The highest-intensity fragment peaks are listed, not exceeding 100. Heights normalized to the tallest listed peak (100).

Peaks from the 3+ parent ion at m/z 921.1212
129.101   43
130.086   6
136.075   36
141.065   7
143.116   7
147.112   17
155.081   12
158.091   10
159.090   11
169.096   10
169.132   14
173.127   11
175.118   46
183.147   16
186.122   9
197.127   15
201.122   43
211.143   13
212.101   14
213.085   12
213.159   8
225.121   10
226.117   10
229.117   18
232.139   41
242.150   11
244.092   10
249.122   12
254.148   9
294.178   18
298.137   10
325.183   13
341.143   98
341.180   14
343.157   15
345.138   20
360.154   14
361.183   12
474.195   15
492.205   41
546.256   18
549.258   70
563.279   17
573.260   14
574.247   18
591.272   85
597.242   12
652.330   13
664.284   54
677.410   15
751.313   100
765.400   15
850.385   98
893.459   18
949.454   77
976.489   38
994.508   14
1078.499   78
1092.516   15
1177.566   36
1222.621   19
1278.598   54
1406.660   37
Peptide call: FTENVPGADPLTLQTVEVVSDSTEGR
Probability: 99%
Lower-ranked matches: none
PTMs: none
Molecular formula: C118H189N31O45
Error: -1.3 ppm
Backbone bonds with an ion: 15 of 25
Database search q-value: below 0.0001
Organism: Phaeocystis antarctica
Precursor neutral mass: 2760.342 Da
Residues whose order the peaks leave open: F1-T2, E3-N4, P6-L13, S22-T23
Peak identities: 751.313 = y7+, 341.143 = internal PGAD, 850.385 = y8+, 591.272 = b5+, 1078.499 = y10+, 949.454 = y9+, 549.258 = y5+, 1278.598 = y12+, 664.284 = y6+, 175.118 = y1+, 201.122 = internal TV, 232.139 = y2+, 492.205 = b4+, 1406.660 = y13+, 1177.566 = y11+, 345.138 = internal TEN, 229.117 = internal VE, 574.247 = b5-NH3+, 563.279 = a5+, 183.147 = internal PL-CO, 197.127 = internal VP, 343.157 = internal ENV, 474.195 = b4-H2O+, 573.260 = b5-H2O+, 169.132 = internal VP-CO, 360.154 = b3-H2O+, 325.183 = internal VPGA, 211.143 = internal PL, 155.081 = internal PG, 361.183 = y3+, 249.122 = b2+, 213.085 = internal DP, 242.150 = internal LQ, 173.127 = internal TV-CO, 226.117 = internal PGA, 244.092 = internal EN, 158.091 = y1-NH3+, 254.148 = internal VPG

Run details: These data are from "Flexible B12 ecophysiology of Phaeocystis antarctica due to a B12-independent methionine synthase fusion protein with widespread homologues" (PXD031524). Source species: Phaeocystis antarctica. The protease used was trypsin. Measured on Q Exactive.